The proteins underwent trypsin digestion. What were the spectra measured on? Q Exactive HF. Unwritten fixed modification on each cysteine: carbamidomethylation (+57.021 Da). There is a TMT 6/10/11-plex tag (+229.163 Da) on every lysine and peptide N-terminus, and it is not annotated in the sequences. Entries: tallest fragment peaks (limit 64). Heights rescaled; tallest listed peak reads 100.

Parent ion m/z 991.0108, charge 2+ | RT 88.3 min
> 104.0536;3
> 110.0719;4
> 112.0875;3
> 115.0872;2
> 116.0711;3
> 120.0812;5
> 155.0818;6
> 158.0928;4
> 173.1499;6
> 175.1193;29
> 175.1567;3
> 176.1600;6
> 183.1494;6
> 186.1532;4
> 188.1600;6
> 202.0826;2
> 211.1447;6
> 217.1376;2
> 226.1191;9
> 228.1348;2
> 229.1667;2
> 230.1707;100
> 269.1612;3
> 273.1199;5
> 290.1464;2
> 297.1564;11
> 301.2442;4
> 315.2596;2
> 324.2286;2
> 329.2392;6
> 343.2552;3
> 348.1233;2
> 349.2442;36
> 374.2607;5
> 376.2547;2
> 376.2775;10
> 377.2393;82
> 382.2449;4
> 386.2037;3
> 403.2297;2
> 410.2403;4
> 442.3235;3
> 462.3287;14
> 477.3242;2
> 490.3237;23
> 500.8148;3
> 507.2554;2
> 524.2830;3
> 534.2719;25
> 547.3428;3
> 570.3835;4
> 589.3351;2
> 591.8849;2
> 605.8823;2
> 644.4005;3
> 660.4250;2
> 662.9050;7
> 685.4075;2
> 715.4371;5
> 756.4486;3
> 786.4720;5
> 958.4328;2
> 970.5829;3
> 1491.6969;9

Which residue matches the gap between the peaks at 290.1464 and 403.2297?
Gap: 113.0833 | Match: leucine or isoleucine (L/I) | Residue mass: 113.0841

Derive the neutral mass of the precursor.
1980.007 Da, calculated as (m/z − 1.00728) × 2.

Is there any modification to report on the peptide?
No, nothing to report.

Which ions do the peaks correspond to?
175.1193 -> y1 +R, 290.1464 -> y2 +D, 403.2297 -> y3 +L, 534.2719 -> y4 +M, 1491.6969 -> y14, 377.2393 -> b1 +F, 490.3237 -> b2 +I, 644.4005 -> b4 +PG, 715.4371 -> b5 +A, 786.4720 -> b6 +A, 158.0928 -> y1-NH3, 273.1199 -> y2-NH3, 386.2037 -> y3-NH3, 349.2442 -> a1, 462.3287 -> a2, 155.0818 -> int. PG, 183.1494 -> int. IP-CO, 202.0826 -> int. NS, 211.1447 -> int. IP, 226.1191 -> int. PGA, 228.1348 -> int. LN, 297.1564 -> int. PGAA, 348.1233 -> int. MTD, 410.2403 -> int. PGAAL, 524.2830 -> int. PGAALN, 104.0536 -> Imm-M, 112.0875 -> Imm-R-NH3, 120.0812 -> Imm-F, 230.1707 -> whole tag

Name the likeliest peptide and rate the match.
FIPGAALNSMTDMLDR (99%)

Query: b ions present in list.
b1, b2, b4, b5 and b6.

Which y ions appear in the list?
y1, y2, y3, y4 and y14.

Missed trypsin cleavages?
The peptide contains none.